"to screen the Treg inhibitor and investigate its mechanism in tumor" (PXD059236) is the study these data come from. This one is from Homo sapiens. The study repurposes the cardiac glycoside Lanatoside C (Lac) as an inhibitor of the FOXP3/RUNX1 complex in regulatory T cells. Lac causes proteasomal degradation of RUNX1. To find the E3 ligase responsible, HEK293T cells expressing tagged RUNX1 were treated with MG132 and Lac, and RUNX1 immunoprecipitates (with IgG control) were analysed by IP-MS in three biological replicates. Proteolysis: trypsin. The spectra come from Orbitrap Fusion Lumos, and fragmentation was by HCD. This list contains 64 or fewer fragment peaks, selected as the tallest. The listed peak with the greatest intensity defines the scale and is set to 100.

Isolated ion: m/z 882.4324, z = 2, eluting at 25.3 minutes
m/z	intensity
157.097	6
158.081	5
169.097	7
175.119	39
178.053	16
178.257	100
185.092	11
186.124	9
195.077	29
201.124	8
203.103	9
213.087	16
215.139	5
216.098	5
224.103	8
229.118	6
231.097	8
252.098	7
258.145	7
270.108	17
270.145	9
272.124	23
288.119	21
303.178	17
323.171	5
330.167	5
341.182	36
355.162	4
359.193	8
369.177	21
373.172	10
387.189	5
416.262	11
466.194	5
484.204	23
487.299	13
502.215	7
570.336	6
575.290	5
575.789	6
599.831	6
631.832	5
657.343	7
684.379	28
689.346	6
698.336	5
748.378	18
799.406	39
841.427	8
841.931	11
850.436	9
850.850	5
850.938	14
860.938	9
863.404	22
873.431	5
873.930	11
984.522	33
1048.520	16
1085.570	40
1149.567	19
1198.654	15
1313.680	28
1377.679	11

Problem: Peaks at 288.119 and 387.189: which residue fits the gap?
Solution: The spacing comes out at 99.070. That corresponds to valine (V), residue mass 99.068.

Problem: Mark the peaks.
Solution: {"175.12": "y1", "203.10": "a2", "213.09": "b2-18", "231.10": "b2", "258.15": "internal-TGV", "270.11": "b3-18", "272.12": "internal-GVD", "288.12": "b3", "303.18": "y2", "330.17": "internal-DLT", "359.19": "a4", "369.18": "b4-18", "373.17": "internal-TGVD", "387.19": "b4", "416.26": "y3", "484.20": "b5-18", "487.30": "y4", "502.22": "b5", "570.34": "y5-64", "575.29": "y9^2", "575.79": "y9^2 M+1", "599.83": "y10-64^2", "631.83": "y10^2", "657.34": "y11-64^2", "684.38": "y6-64", "689.35": "y11^2", "698.34": "b7-18", "748.38": "y6", "799.41": "y7-64", "850.44": "prec-64^2", "850.94": "prec-64^2 M+1", "863.40": "y7", "873.43": "prec-18^2", "984.52": "y8-64", "1048.52": "y8", "1085.57": "y9-64", "1149.57": "y9", "1198.65": "y10-64", "1313.68": "y11-64", "1377.68": "y11"}

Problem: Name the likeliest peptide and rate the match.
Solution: ETGVDLTK[+57.0215]DNM[+15.9949]ALQR, highly likely, 90%